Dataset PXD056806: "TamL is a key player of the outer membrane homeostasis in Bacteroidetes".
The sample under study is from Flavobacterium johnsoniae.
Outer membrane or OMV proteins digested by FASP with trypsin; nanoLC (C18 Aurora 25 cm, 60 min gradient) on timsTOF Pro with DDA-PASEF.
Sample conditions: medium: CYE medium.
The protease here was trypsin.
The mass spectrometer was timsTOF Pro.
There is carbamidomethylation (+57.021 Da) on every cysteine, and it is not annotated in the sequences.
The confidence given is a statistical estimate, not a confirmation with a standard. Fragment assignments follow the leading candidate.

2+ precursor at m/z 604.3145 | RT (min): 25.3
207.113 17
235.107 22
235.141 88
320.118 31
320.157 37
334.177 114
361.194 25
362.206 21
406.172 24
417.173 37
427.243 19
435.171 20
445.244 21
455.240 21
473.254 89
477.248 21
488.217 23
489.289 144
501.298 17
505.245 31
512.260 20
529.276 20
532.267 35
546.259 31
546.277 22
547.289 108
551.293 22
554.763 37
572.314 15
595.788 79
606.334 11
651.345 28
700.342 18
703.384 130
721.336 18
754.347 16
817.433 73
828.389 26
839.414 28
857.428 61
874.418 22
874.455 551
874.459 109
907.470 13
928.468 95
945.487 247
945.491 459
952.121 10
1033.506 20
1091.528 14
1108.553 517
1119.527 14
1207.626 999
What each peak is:
361.19: y(2)
489.29: y(3)
703.38: y(5)
817.43: y(6)
874.46: y(7)
945.49: y(8)
473.25: y(8)(2+)
1108.55: y(9)
334.18: b(3)
505.25: b(5)
1033.51: b(9)
857.43: y(7)-NH3
928.47: y(8)-NH3
1091.53: y(9)-NH3
546.26: y(9)-NH3(2+)
488.22: b(5)-NH3
235.14: a(2)
477.25: a(5)
1207.63: precursor
207.11: int. YA-CO
235.11: int. YA
406.17: int. YAGN
529.28: int. VDKW
Peptide call: VYAGNVDKWR
Chance of being right: 99%
Could also be: nothing close
PTMs: none | Chemical formula: C55H82N16O15 | Calculated mass: 1206.6146 Da | Backbone bonds with an ion: 8 of 9 | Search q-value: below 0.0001 | Species: Flavobacterium johnsoniae | Residues the ladder does not order: V6-D7